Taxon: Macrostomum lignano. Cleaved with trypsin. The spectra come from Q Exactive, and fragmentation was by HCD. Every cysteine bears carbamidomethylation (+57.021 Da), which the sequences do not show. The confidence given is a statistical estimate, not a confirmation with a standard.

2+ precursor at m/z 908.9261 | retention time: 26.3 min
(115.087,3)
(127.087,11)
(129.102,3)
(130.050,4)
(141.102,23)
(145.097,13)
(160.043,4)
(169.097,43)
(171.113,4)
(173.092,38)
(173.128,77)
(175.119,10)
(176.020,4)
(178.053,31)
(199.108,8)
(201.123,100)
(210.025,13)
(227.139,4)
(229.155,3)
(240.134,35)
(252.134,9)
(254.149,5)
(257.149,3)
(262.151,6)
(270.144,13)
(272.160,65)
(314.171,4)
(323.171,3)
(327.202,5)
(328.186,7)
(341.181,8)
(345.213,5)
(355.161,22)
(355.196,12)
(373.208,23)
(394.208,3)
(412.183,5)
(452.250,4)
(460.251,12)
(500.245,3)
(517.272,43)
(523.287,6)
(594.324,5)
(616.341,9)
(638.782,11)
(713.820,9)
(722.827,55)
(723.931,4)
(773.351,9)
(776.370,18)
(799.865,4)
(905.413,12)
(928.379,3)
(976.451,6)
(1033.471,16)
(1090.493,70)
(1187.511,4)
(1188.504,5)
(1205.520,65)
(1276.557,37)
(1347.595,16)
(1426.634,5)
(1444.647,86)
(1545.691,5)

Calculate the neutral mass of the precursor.
Take the m/z, subtract 1.00728, multiply what remains by 2, and you get 1815.838 Da.

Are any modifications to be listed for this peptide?
The answer is yes: deamidation on N8.

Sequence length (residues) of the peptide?
It contains 19 residues.

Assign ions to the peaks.
b2 = 201.123 | y15 = 1444.647 | a2 = 173.128 | y11 = 1090.493 | y12 = 1205.520 | b3 = 272.160 | y15(2+) = 722.827 | y5 = 517.272 | internal-PA = 169.097 | internal-AT = 173.092 | y13 = 1276.557 | internal-PAA = 240.134 | internal-PA-CO = 141.102 | b4 = 373.208 | internal-PAAN[Deamidated] = 355.161 | y7 = 776.370 | y10 = 1033.471 | y14 = 1347.595 | internal-ATP = 270.144 | internal-AT-CO = 145.097 | y4 = 460.251 | b4-H2O = 355.196 | y8 = 905.413 | y13(2+) = 638.782 | y1 = 175.119 | y15-H2O(2+) = 713.820 | y16(2+) = 773.351 | internal-ATP-H2O = 252.134 | y6 = 616.341 | internal-TP = 199.108 | internal-ATPA = 341.181 | y9 = 976.451 | y2 = 262.151 | b6-H2O = 523.287 | y15-H2O = 1426.634 | y12-NH3 = 1188.504 | b7-H2O = 594.324 | a4 = 345.213 | internal-PAAN[Deamidated]G = 412.183 | b3-H2O = 254.149 | y16 = 1545.691 | internal-TP-CO = 171.113 | y12-H2O = 1187.511 | y17-H2O(2+) = 799.865 | b5-H2O = 452.250 | y5-NH3 = 500.245

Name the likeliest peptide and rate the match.
SIATPAAN[Deamidated]GGAECVGPTSR (99%)

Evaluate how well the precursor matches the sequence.
Against the calculated m/z of 908.9283, the error is -2.5 ppm.

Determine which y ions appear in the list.
y1, y2, y4, y5, y6, y7, y8, y9, y10, y11, y12, y13, y14, y15 and y16.

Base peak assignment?
At m/z 201.123: b2, corresponding to the first 2 residues (SI), charge 1+.